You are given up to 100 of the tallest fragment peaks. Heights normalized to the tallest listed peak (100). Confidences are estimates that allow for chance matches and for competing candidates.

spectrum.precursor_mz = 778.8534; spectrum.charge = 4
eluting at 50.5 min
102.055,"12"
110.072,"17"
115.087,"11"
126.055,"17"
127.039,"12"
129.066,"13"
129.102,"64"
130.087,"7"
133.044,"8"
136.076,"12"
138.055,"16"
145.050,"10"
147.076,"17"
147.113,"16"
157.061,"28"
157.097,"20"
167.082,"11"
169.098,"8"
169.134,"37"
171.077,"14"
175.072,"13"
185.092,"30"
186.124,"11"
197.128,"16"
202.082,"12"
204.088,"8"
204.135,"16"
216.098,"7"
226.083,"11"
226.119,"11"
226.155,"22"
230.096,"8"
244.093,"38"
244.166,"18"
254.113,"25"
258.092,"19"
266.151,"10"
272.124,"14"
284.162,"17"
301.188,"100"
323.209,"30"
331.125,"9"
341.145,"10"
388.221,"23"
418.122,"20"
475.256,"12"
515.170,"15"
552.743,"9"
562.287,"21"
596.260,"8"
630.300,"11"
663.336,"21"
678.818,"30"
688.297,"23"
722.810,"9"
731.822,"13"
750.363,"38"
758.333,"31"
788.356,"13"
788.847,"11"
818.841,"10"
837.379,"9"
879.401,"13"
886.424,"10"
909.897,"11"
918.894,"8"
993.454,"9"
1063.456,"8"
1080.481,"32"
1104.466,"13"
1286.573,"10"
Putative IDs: {"SSSPSSPAAVN[Deamidated]HHSSSDISPVSNESTSSSPGK": "fair, 65%"}
Explained peaks:
mz,ion
301.188,y3
129.102,y1-H2O
750.363,y8
244.093,b3-H2O
169.134,internal PV-CO
1080.481,y11
185.092,internal SP
157.061,b2-H2O
254.113,internal SSP-H2O
388.221,y4
663.336,y7
562.287,y6
157.097,internal SP-CO
147.076,a2
110.072,immonium H
284.162,y3-NH3
147.113,y1
197.128,internal PV
204.135,y2
272.124,internal SSP
879.401,y9
788.356,b24+++
175.072,b2
475.256,y5
102.055,immonium E
202.082,internal SN
909.897,b19-H2O++
167.082,internal SP-H2O
630.300,y13-NH3++
186.124,y2-H2O
818.841,b17++
341.145,b4-H2O
331.125,internal SNE
993.454,y10
918.894,b19++
169.098,internal PA
1063.456,y11-NH3
130.087,y1-NH3

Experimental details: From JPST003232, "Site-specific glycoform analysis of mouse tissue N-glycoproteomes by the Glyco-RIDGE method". Sample organism: Mus musculus. Sample details: material: testis. The digesting enzyme was trypsin. The peptides were measured on LTQ Orbitrap Velos.